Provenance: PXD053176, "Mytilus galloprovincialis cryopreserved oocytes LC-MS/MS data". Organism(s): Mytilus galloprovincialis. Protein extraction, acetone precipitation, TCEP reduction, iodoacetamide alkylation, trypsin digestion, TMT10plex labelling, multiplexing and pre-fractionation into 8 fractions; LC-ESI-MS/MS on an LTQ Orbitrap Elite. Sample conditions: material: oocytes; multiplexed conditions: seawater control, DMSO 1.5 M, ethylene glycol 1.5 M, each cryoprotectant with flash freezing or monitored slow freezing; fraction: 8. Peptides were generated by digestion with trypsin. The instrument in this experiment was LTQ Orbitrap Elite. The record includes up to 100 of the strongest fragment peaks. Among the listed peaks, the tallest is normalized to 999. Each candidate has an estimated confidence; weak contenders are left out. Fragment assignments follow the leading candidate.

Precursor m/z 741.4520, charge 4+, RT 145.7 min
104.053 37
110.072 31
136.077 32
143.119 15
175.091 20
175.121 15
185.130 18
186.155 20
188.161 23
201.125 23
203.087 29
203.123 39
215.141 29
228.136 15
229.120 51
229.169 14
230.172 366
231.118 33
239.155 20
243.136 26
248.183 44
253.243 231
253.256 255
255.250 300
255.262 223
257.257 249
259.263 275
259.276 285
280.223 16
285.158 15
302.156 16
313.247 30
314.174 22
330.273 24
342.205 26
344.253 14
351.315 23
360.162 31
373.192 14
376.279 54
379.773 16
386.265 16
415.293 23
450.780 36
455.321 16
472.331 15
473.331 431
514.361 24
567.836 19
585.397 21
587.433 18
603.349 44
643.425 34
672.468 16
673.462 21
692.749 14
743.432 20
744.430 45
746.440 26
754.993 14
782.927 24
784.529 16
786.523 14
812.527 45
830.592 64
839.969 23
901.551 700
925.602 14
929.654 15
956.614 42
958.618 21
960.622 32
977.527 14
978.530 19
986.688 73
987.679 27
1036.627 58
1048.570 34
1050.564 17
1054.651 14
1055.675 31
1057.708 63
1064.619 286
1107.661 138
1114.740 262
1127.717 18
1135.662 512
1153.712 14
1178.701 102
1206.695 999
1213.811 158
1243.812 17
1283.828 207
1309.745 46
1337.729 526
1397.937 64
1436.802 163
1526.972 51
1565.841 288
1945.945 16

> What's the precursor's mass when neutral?
Evaluating 4 × (m/z − 1.00728) gives 2961.779 Da.

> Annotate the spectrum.
- y1+, 376.279
- y2+, 473.331
- y3+, 830.592
- y4+, 929.654
- y5+, 986.688
- y6+, 1057.708
- y7+, 1114.740
- y8+, 1213.811
- y10+, 1397.937
- y11+, 1526.972
- b1+, 587.433
- b3+, 786.523
- b4+, 901.551
- b5+, 1064.619
- b6+, 1135.662
- b7+, 1206.695
- b8+, 1337.729
- b9+, 1436.802
- b10+, 1565.841
- b11++, 839.969
- y2-H2O+, 455.321
- y11-H2O++, 754.993
- a5+, 1036.627
- a6+, 1107.661
- a7+, 1178.701
- a8+, 1309.745
- int. AM-CO, 175.091
- int. LA, 185.130
- int. VE-CO, 201.125
- int. AM, 203.087
- int. MV-CO, 203.123
- int. EL-CO, 215.141
- int. AVG, 228.136
- int. VE, 229.120
- int. MV, 231.118
- int. EL, 243.136
- int. VGAG, 285.158
- int. AMV, 302.156
- int. ELA, 314.174
- int. VEL, 342.205
- int. MVE, 360.162
- int. AAMV, 373.192
- int. GVK[TMT6plex], 514.361
- int. AGVK[TMT6plex], 585.397
- immonium M, 104.053
- immonium Y, 136.077
- intact tag, 230.172

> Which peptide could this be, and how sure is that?
[TMT6plex]-K[TMT6plex]QADYAAMVELAVGAGVK[TMT6plex]PK[TMT6plex]
ID confidence: 0.99

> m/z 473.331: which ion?
The signal at m/z 473.331 corresponds to y2+, namely the last 2 residues (PK), charge 1+.

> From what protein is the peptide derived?
ATP synthase F(0) complex subunit e, mitochondrial (MGAL_10B020123, A0A8B6H2X2), residues 64 to 83.